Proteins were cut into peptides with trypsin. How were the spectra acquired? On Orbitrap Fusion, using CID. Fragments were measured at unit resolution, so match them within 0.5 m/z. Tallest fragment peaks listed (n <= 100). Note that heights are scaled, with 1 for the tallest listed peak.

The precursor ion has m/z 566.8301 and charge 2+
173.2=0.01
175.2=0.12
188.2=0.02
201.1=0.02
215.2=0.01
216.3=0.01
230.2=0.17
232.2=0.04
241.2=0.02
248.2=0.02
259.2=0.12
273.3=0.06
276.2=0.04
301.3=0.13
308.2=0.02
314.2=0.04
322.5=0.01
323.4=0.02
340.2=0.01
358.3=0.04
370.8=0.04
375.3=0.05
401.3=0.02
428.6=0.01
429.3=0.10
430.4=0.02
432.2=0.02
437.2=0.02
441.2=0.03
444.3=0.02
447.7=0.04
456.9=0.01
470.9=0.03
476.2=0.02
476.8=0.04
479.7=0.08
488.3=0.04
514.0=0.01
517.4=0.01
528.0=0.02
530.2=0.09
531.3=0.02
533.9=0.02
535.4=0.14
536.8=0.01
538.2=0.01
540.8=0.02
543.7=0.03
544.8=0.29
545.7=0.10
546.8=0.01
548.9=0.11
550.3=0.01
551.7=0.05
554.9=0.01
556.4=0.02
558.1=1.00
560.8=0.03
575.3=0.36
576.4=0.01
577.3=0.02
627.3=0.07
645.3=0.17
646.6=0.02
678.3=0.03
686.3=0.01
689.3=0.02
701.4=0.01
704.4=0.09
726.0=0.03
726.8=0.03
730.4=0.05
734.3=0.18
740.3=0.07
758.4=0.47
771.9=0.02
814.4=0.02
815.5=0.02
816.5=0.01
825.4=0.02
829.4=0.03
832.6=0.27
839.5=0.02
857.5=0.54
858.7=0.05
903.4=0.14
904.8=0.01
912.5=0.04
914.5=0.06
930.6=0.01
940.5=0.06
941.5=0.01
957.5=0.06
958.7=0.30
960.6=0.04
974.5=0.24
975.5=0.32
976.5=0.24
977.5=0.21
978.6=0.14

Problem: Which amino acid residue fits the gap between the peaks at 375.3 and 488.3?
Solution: Between the peaks lies a gap of 113.0, matching leucine or isoleucine (L/I), for which the residue mass is 113.1.

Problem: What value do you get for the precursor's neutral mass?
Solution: 1131.646 Da, obtained as 2 × (m/z − 1.00728).

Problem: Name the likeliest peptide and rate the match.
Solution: [+229.1629]-AQESLVTR
Assignment confidence: near certain, 99%

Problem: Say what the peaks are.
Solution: 175.2: y1 | 259.2: y2-NH3 | 273.3: a1 | 276.2: y2 | 301.3: b1 | 358.3: y3-NH3 | 375.3: y3 | 401.3: a2 | 429.3: b2 | 430.4: b2+i | 488.3: y4 | 530.2: a3 | 558.1: precursor-H2O^2 | 575.3: y5 | 576.4: y5+i | 627.3: b4-H2O | 645.3: b4 | 704.4: y6 | 740.3: b5-H2O | 758.4: b5 | 814.4: y7-H2O | 832.6: y7 | 857.5: b6 | 940.5: b7-H2O | 958.7: b7

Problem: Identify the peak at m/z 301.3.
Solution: m/z 301.3 = b1; the first residue (A), charge 1+.

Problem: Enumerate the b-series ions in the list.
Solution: b1, b2, b4, b5, b6 and b7.

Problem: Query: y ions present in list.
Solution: y1, y2, y3, y4, y5, y6 and y7.

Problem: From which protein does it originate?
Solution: Nuclear pore complex protein (PAPYR_2969, A0ABQ8UNH9), residues 1069 to 1076.